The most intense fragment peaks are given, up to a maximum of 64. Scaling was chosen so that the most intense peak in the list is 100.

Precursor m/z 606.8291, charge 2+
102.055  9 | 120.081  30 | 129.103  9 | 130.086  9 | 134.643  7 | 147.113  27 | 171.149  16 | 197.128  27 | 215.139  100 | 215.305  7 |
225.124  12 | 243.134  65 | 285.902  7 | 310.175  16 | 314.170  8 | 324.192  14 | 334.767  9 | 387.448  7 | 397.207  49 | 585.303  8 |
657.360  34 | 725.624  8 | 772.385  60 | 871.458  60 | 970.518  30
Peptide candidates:
- ELVVDFLSYK | secure
Mods: none | Calculated mass: 1211.6438 Da | Error: -0.1 ppm | Cleavages seen: 7 of 9 | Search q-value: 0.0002 | Source protein: Bcl-2-like protein 1 (BCL2L1, Q07817) | Residues: 7-16 | Protein's organism: Homo sapiens | Neutral mass: 1211.644 Da
Fragment annotation:
102.055  9 [a1] | 120.081  30 [Imm-F] | 129.103  9 [y1-H2O] | 130.086  9 [y1-NH3] | 134.643  7 [unknown] | 147.113  27 [y1] | 171.149  16 [unknown] | 197.128  27 [unknown] | 215.139  100 [a2] | 215.305  7 [unknown] |
225.124  12 [b2-H2O] | 243.134  65 [b2] | 285.902  7 [unknown] | 310.175  16 [y2] | 314.170  8 [VVD internal] | 324.192  14 [b3-H2O] | 334.767  9 [unknown] | 387.448  7 [unknown] | 397.207  49 [y3] | 585.303  8 [unknown] |
657.360  34 [y5] | 725.624  8 [unknown] | 772.385  60 [y6] | 871.458  60 [y7] | 970.518  30 [y8]

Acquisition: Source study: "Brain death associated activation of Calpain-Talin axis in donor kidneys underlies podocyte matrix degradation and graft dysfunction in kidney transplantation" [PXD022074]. The sample was sourced from Homo sapiens. Recorded for this sample: run type: fraction series; material: kidney cortex biopsy, pooled; fraction: gel slice 19. Digestion protease: trypsin. Spectra were acquired on Q Exactive HF.